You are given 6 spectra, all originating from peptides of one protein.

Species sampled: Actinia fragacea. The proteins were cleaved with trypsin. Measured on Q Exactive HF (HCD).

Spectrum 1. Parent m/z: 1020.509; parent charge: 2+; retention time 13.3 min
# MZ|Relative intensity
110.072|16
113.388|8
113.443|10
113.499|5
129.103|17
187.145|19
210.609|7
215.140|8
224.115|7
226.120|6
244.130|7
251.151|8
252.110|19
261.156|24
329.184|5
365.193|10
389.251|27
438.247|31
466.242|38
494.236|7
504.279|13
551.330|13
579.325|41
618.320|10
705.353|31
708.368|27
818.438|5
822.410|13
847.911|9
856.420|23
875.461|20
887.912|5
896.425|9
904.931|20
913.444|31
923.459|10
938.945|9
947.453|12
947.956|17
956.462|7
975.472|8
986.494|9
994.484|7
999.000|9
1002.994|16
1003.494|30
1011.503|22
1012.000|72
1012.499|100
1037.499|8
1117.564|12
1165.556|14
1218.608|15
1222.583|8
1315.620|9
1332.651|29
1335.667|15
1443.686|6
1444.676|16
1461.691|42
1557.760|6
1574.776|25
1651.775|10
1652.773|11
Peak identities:
ion	m/z
imm. H	110.072
y1-H2O	129.103
a2	187.145
b2	215.140
internal NH-CO	224.115
y2-NH3	244.130
internal HL	251.151
internal NH	252.110
y2	261.156
b3	329.184
internal INH	365.193
y3	389.251
a4	438.247
b4	466.242
internal NHLE	494.236
y4	504.279
a5	551.330
b5	579.325
y5	618.320
y6	705.353
b6	708.368
y7	818.438
b7	822.410
y15-NH3^2	847.911
y15^2	856.420
y8	875.461
y16-NH3^2	904.931
y16^2	913.444
b8	923.459
b17-NH3^2	938.945
b17^2	947.453
b17^2 13C	947.956
y9-NH3	986.494
precursor-H2O^2	1011.503
precursor-NH3^2	1012.000
precursor-NH3^2 13C	1012.499
b9	1037.499
y10	1117.564
b10	1165.556
y11	1218.608
b11	1222.583
y12-NH3	1315.620
y12	1332.651
b12	1335.667
y13-H2O	1443.686
y13-NH3	1444.676
y13	1461.691
y14-NH3	1557.760
y14	1574.776
b15	1651.775
b15 13C	1652.773
Plausible peptides: {"TINHLENTNQGLSNDKNK": "high"}

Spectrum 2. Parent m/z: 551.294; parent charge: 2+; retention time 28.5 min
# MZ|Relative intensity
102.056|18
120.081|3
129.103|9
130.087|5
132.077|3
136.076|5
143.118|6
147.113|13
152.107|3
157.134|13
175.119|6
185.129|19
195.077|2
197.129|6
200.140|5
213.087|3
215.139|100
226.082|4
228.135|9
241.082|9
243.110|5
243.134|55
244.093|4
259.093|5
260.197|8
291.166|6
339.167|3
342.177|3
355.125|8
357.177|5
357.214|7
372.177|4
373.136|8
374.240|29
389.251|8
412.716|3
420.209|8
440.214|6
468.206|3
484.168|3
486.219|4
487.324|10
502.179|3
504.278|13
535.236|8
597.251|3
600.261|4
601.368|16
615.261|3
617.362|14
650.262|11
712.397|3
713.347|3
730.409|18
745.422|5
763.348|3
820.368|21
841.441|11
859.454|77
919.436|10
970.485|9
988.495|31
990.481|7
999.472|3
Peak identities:
ion	m/z
imm. E	102.056
y1-H2O	129.103
y1-NH3	130.087
y1	147.113
internal NI-CO	200.140
a2	215.139
internal EN-H2O	226.082
internal NI	228.135
internal EE-H2O	241.082
b2	243.134
internal EN	244.093
internal EE	259.093
y2	260.197
internal ENI-H2O	339.167
internal NIN	342.177
internal EEN-H2O	355.125
internal ENI	357.177
y3-NH3	357.214
b3	372.177
internal EEN	373.136
y3	374.240
internal EENI	486.219
y4	487.324
internal EEEN	502.179
b5-H2O	597.251
y5	601.368
b5	615.261
y6-H2O	712.397
y6	730.409
y7-H2O	841.441
y7	859.454
y8-H2O	970.485
y8	988.495
Plausible peptides: {"LEEENINLK": "high"}

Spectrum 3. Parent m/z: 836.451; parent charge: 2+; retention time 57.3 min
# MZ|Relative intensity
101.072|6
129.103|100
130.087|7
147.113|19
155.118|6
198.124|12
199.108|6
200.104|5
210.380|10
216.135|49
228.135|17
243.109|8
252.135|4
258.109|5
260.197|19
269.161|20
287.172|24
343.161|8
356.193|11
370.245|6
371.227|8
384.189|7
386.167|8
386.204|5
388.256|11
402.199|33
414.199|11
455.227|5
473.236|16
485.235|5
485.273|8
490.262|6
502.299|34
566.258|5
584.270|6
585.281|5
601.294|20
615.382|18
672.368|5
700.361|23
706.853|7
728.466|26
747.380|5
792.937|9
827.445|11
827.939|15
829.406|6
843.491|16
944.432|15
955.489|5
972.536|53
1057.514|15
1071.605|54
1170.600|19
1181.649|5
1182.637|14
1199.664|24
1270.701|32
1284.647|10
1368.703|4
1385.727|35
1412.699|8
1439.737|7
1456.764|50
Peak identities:
ion	m/z
imm. Q	101.072
y1-H2O	129.103
y1-NH3	130.087
y1	147.113
b2-H2O	198.124
b2-NH3	199.108
internal AQ	200.104
b2	216.135
internal QV	228.135
internal NQ	243.109
internal ADA	258.109
y2	260.197
b3-H2O	269.161
b3	287.172
internal LNQ	356.193
y3-H2O	370.245
y3-NH3	371.227
b4-H2O	384.189
internal ADAQ	386.167
internal KADA	386.204
y3	388.256
b4	402.199
internal DAQV	414.199
b5-H2O	455.227
b5	473.236
y4-NH3	485.273
y4	502.299
b6-NH3	584.270
b6	601.294
y5	615.382
a7	672.368
b7	700.361
b13^2	706.853
y6	728.466
y14^2	792.937
precursor-H2O^2	827.445
precursor-NH3^2	827.939
b8	829.406
y7	843.491
b9	944.432
y8	972.536
b10	1057.514
y9	1071.605
b11	1170.600
y10-H2O	1181.649
y10-NH3	1182.637
y10	1199.664
y11	1270.701
b12	1284.647
y12-NH3	1368.703
y12	1385.727
b13	1412.699
y13-NH3	1439.737
y13	1456.764
Plausible peptides: {"SKADAQVEDLLNQLK": "high"}

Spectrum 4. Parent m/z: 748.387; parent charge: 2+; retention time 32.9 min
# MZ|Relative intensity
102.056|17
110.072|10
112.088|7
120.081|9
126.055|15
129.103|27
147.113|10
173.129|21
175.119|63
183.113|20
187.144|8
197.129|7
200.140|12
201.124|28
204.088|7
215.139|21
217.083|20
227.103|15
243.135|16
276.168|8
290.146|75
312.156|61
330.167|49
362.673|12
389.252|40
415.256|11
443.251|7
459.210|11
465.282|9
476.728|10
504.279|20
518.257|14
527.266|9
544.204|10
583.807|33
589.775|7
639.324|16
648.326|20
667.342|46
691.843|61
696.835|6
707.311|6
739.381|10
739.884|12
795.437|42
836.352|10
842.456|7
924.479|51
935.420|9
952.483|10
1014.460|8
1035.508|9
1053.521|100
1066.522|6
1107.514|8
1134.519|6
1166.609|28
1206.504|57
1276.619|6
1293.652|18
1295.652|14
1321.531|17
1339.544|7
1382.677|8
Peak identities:
ion	m/z
imm. E	102.056
imm. R-NH3	112.088
a2	173.129
y1	175.119
b2-H2O	183.113
internal LT-CO	187.144
internal LT-H2O	197.129
b2	201.124
internal LT	215.139
internal SE	217.083
internal EI	243.135
y2	276.168
b3-H2O	312.156
b3	330.167
y3	389.252
a4	415.256
b4	443.251
internal SEIE	459.210
y4	504.279
y8-H2O^2	518.257
y8^2	527.266
y9^2	583.807
y10-H2O^2	639.324
y10^2	648.326
y5	667.342
y11^2	691.843
precursor-H2O^2	739.381
precursor-H2O^2 13C	739.884
y6	795.437
y7	924.479
y8-H2O	1035.508
y8	1053.521
b9	1107.514
y9	1166.609
y10	1295.652
y11	1382.677
Plausible peptides: {"LSEIEEKYDLTR": "high"}

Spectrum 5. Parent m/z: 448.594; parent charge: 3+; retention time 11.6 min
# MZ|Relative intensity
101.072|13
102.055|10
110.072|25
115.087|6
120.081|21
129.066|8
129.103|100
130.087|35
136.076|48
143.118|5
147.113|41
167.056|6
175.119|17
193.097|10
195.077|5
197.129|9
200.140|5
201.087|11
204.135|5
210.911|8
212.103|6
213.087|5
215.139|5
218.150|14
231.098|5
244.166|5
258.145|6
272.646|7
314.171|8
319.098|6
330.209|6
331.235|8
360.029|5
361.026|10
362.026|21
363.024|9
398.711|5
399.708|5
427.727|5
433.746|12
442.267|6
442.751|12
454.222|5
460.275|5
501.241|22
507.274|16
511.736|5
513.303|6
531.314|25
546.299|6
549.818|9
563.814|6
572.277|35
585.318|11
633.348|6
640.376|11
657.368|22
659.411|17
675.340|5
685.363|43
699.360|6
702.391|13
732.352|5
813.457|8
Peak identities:
ion	m/z
imm. E	102.055
y1-H2O	129.103
y1-NH3	130.087
y1	147.113
y2-H2O	200.140
y2	218.150
internal EAL	314.171
y6^2	330.209
y3	331.235
b8-H2O^2	433.746
y4-H2O	442.267
b8^2	442.751
y4	460.275
b4	501.241
b9^2	507.274
y5-H2O	513.303
y5	531.314
b10^2	563.814
b5	572.277
a6	657.368
y6	659.411
b6	685.363
b7	813.457
Plausible peptides: {"TRNEALKAEIAK": "high"}

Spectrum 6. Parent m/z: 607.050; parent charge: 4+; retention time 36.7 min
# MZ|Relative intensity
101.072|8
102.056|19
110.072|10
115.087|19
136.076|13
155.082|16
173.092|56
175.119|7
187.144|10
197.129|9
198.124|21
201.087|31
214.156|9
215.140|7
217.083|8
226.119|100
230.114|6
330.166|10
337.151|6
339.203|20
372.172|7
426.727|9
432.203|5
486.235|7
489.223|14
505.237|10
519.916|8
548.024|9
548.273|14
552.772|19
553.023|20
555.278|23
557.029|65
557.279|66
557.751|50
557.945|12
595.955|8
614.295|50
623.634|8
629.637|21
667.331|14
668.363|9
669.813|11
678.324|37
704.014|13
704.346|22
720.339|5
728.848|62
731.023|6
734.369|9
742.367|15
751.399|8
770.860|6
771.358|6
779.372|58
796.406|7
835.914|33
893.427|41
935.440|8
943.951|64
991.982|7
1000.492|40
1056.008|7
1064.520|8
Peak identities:
ion	m/z
imm. Q	101.072
imm. E	102.056
imm. H	110.072
a2	173.092
y1	175.119
internal IT-CO	187.144
internal IT-H2O	197.129
internal PQ-CO	198.124
b2	201.087
internal IT	215.140
internal TD	217.083
internal PQ	226.119
internal TQ	230.114
internal ITD	330.166
internal PQI	339.203
y9^3	372.172
y7^2	432.203
y12^3	486.235
y8^2	489.223
y4	505.237
y13^3	519.916
internal PQITD	555.278
y19^4	557.029
y19^4 13C	557.279
y9^2	557.751
y15^3	595.955
y10^2	614.295
y16^3	629.637
y17^3	667.331
internal PQITDL	668.363
y11-NH3^2	669.813
y11^2	678.324
y12-NH3^2	720.339
y12^2	728.848
y19^3	742.367
y13-NH3^2	770.860
y13-NH3^2 13C	771.358
y13^2	779.372
y14^2	835.914
y15^2	893.427
y16-NH3^2	935.440
y16^2	943.951
y17-NH3^2	991.982
y17^2	1000.492
y18-NH3^2	1056.008
y18^2	1064.520
Plausible peptides: {"AEPQITDLTTQLHNSRDENSR": "high"}

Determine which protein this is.
Major antigen-like (LOC116302485, A0A6P8ILG1, Actinia tenebrosa).